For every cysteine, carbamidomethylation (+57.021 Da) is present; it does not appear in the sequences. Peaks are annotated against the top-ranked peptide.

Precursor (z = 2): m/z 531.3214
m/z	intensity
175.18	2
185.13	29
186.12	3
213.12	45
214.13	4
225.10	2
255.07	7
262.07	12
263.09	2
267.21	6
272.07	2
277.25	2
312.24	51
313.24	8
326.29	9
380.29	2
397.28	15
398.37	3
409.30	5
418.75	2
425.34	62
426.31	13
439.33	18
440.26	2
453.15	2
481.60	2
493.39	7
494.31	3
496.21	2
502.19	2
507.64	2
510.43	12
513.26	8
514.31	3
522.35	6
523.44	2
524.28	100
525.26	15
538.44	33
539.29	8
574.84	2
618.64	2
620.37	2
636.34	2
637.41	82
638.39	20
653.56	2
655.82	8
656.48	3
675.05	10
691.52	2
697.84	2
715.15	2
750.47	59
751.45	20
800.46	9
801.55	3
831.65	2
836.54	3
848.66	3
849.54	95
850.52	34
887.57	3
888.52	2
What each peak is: 175.18 y1+; 262.07 y2+; 409.30 y3+; 524.28 y4+; 637.41 y5+; 750.47 y6+; 849.54 y7+; 213.12 b2+; 312.24 b3+; 425.34 b4+; 538.44 b5+; 800.46 b7+; 887.57 b8+; 636.34 b6-NH3+; 185.13 a2+; 510.43 a5+; 522.35 parent-H2O++; 426.31 b4+ M+1; 525.26 y4+ M+1; 539.29 b5+ M+1; 638.39 y5+ M+1; 751.45 y6+ M+1; 801.55 b7+ M+1; 850.52 y7+ M+1; 888.52 b8+ M+1
Peptide matches: {"VLVLLN[Deamidated]FSR": "99%"}
Molecular formula: C50H84N12O13 | Matched intensity: 82% | Cleavages seen: 7 of 8 | Precursor neutral mass: 1060.628 Da | Order not fixed by the main ion series: V1-L2

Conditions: The sample was sourced from Cutibacterium granulosum DSM 20700. The proteins underwent trypsin digestion. Spectra were acquired by CID fragmentation; the instrument was Orbitrap Fusion Lumos. Fragment m/z values are accurate only to about 0.5.